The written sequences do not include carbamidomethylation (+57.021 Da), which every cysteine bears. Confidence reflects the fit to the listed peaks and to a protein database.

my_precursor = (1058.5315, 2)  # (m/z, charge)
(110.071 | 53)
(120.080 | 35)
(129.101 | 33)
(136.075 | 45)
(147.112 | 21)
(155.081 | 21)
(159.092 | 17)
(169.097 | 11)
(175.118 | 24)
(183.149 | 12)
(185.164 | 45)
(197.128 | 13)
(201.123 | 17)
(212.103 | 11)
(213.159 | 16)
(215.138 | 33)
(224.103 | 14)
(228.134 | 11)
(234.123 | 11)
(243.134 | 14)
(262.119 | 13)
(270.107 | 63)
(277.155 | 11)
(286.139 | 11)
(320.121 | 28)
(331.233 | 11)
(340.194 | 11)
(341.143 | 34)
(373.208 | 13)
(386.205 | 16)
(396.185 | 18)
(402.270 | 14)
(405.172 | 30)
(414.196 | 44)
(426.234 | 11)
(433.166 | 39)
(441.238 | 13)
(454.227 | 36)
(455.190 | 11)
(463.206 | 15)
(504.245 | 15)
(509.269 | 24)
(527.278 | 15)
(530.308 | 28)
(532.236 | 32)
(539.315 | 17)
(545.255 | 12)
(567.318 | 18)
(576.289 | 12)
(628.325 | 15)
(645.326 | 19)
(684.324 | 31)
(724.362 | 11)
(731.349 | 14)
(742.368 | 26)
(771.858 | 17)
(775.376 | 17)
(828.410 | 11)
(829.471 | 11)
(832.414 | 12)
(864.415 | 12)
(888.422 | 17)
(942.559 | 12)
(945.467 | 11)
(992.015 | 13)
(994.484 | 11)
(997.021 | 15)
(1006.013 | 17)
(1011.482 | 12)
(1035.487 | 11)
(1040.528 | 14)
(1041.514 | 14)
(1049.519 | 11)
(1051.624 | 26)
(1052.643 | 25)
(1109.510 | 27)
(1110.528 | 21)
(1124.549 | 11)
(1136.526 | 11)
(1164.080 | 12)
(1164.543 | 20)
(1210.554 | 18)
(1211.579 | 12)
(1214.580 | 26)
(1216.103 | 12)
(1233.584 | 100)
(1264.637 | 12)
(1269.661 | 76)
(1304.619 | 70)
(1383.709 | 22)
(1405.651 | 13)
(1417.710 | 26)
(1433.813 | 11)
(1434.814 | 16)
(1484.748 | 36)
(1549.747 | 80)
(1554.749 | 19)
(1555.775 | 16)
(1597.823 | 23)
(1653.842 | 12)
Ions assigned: 175.118 y1 +R, 576.289 y5, 1109.510 y9, 1210.554 y10 +T, 1549.747 y13 +PNK, 775.376 y13 2+, 169.097 b2 +PA, 341.143 b4 +GD, 454.227 b5 +I, 567.318 b6 +L, 1264.637 b12, 426.234 a5, 539.315 a6, 1049.519 precursor-H2O 2+, 136.075 Y immonium, 159.092 W immonium
Candidates:
- PAGDILPNKTPCYITGWGR, firm, 99%
Mods: only the fixed ones | Formula: C95H146N26O27S | Monoisotopic mass: 2115.0571 Da | Error: -4.1 ppm | Bonds covered: 9 of 18 | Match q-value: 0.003 | Measured neutral mass: 2115.048 Da

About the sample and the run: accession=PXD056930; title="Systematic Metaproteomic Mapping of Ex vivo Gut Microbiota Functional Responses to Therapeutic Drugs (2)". Sample conditions: organism: human gut metagenome; material: feces (ex vivo cultured gut microbiota). The protein sample was treated with trypsin for digestion. Precursors were fragmented using HCD; instrument: Orbitrap Exploris 480.